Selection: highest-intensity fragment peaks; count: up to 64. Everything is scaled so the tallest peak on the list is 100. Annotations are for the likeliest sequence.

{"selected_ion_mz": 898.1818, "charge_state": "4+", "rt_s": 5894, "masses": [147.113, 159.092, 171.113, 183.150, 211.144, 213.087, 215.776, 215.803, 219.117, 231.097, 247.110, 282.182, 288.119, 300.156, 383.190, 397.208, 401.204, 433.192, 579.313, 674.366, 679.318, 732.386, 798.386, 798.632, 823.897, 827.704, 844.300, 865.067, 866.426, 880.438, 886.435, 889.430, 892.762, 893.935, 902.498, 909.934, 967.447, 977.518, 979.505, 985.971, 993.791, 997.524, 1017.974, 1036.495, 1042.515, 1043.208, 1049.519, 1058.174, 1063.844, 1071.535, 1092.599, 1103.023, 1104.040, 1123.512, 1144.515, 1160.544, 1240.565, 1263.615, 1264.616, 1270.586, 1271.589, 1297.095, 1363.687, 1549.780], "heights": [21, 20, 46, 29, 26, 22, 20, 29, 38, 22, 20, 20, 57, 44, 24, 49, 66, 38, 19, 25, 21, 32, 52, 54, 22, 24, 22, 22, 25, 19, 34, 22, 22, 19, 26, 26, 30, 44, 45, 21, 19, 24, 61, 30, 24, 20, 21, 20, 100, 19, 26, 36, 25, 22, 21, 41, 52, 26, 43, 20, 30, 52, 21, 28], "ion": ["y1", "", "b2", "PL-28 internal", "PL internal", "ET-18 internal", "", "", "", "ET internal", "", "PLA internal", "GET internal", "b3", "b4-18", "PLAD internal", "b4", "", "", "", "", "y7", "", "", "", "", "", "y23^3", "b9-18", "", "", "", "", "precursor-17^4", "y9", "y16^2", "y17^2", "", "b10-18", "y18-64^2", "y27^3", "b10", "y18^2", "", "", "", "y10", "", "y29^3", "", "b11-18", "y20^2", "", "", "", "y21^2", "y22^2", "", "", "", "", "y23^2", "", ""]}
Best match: IGETPLADSILC(+57.02)DGLTDAFHNYHM(+15.99)GITAENVAK (prob. 90%)
Elemental formula: C155H241N41O53S2 | Calculated monoisotopic mass: 3588.6865 Da | Precursor mass error: +3.2 ppm | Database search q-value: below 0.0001 | From protein: Acetyl-CoA acetyltransferase 2 (ACAT2, Q17QI3) | Protein positions: 137-169 | Protein's organism: Bos taurus | Order taken from the database: I1-G2, P5-L6, A7-I10, G14-L15, A18-H23, G25-I26, T27-A32

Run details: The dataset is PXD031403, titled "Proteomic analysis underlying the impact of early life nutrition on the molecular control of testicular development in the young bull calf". Sample from Bos taurus. Sample conditions: material: testes parenchyma. Enzyme: trypsin. Instrument: Q Exactive, HCD.